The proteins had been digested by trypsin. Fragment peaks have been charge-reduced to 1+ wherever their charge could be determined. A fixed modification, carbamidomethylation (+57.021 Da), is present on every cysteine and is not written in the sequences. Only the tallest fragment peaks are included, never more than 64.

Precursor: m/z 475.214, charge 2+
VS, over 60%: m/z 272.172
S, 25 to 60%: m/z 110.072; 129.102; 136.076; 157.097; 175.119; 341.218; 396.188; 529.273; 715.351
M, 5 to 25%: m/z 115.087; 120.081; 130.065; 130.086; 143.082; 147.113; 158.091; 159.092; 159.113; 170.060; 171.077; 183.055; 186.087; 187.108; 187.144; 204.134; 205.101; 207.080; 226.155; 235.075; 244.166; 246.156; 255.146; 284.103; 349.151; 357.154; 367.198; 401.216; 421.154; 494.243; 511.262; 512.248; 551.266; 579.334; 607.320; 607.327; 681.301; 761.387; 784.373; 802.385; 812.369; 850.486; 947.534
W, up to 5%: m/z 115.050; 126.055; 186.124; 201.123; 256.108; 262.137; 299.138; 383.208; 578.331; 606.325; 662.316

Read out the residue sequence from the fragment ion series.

The precursor ion (m/z 475.214, charge 2+) has a neutral mass of 948.413 Da.

y series, reading in from the C-terminus, initial value water plus a proton (19.018):
y1 175.119: +156.101 = R
y2 272.172: +97.053 = P
y3 401.216: +129.044 = E
y4 529.273: +128.057 = Q
y5 715.351: +186.078 = W
y6 802.385: +87.034 = S
Final y -> MH+: 147.04 = M(+15.99)

b ladder, starting at 1.007 for a proton, read from the N-terminus:
b2 235.075: +234.068 = possibly M(+15.99) + S (order not shown)
b3 421.154: +186.079 = W

Answer: the peptide is M[Oxidation]SWQEPR, with calculated mass 948.412 Da.

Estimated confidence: 0.99
Peak assignments:
- y2, 272.172
- y4, 529.273
- y1, 175.119
- y5, 715.351
- imm(W), 159.092
- y2-NH3, 255.146
- y6, 802.385
- a2, 207.080
- y4-NH3, 512.248
- y3, 401.216
- b2, 235.075
- y4-H2O, 511.262
- b3, 421.154
- y1-NH3, 158.091
- b2-CH4SO, 171.077
- b3-CH4SO, 357.154
- y6-H2O, 784.373
- y3-H2O, 383.208